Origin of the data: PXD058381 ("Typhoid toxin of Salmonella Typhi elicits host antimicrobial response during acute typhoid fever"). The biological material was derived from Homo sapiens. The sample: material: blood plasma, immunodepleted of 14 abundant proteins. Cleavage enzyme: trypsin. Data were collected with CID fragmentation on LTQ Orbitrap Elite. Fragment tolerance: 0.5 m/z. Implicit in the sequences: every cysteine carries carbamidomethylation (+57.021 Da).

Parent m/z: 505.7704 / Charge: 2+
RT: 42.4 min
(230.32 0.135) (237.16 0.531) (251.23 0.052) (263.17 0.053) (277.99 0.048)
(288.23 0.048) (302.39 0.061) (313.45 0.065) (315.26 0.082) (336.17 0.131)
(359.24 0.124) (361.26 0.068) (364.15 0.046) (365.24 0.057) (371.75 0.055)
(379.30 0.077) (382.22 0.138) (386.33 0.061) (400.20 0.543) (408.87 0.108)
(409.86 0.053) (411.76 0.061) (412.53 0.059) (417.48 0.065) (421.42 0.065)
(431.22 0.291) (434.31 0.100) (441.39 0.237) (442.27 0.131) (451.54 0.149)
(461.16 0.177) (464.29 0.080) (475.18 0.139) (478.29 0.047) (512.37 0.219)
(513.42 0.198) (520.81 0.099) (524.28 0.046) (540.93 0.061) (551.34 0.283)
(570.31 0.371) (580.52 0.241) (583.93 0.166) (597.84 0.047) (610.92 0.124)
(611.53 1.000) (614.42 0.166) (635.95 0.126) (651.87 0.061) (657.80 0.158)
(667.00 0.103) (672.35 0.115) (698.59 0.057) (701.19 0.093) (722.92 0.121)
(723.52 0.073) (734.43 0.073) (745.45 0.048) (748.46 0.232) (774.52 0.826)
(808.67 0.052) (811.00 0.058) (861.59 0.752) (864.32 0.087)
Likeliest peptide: KALQAVYSM 99%
Modifications: none | Cleavages seen: 5 of 8 | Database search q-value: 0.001 | Observed mass: 1009.526 Da | Order taken from the database: K1-Q4
Ions assigned: 237.16 -> y2 | 400.20 -> y3 | 570.31 -> y5 | 441.39 -> b4 | 512.37 -> b5 | 611.53 -> b6 | 774.52 -> b7 | 861.59 -> b8 | 382.22 -> y3-H2O